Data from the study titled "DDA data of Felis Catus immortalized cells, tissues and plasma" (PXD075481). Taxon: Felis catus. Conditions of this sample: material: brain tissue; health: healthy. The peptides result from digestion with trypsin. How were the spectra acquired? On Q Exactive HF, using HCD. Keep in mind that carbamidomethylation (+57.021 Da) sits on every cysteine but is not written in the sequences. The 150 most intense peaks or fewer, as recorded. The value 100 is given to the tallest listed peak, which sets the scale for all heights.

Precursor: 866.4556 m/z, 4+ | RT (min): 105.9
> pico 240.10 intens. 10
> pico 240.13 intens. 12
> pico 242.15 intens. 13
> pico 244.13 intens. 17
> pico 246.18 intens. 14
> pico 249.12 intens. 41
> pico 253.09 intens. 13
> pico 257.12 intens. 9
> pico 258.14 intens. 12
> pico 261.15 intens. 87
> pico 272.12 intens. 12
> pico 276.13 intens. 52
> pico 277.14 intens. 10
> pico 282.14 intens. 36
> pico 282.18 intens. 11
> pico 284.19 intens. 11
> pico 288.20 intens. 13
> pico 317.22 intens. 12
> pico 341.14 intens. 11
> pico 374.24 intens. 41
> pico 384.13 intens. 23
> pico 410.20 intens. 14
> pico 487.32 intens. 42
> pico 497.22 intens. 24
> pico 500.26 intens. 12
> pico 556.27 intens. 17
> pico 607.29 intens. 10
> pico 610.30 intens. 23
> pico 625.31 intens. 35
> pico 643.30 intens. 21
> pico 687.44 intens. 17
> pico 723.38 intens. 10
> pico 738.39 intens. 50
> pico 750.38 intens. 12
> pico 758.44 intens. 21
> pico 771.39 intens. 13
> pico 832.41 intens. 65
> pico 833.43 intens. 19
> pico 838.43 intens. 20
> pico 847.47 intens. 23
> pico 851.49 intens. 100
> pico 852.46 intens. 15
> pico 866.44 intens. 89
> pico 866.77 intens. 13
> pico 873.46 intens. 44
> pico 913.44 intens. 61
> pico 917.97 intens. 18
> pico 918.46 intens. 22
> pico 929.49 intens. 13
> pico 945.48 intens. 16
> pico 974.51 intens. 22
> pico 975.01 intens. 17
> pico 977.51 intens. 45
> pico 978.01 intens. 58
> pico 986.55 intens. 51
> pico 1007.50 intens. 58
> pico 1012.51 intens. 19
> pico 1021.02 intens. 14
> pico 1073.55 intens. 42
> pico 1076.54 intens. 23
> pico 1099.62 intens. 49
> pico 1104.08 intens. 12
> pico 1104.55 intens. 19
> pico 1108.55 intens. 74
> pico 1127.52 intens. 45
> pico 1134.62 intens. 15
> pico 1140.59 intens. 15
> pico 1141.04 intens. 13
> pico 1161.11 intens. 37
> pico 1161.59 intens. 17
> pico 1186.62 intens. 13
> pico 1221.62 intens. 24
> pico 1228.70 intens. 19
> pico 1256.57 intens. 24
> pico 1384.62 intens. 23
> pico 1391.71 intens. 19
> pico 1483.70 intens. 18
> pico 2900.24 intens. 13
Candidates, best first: {"LKDHMLIPVSHSELEKVDGLLTCCSILINK": 0.90}
Mods: only the fixed ones | Monoisotopic mass: 3461.8085 Da | Precursor error: -4.4 ppm | Matched intensity: 33% | Bonds covered: 14 of 29 | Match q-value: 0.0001 | Organism: Felis catus | Measured neutral mass: 3461.793 Da | Residues whose order the peaks leave open: L1-M5, P8-S10, H11-K16, V17-D18, G19-L20, S25-I26, N29-K30
Interpreted peaks: 261.15 -> y2, 374.24 -> y3, 487.32 -> y4, 687.44 -> y6, 847.47 -> y7, 1007.50 -> y8, 1108.55 -> y9, 1221.62 -> y10, 1391.71 -> y12, 625.31 -> b5, 738.39 -> b6, 851.49 -> b7, 1134.62 -> b10, 929.49 -> b16++, 244.13 -> y2-NH3, 607.29 -> b5-H2O, 272.12 -> int(VDG), 284.19 -> int(GLL), 384.13 -> int(DHM), 497.22 -> int(DHML)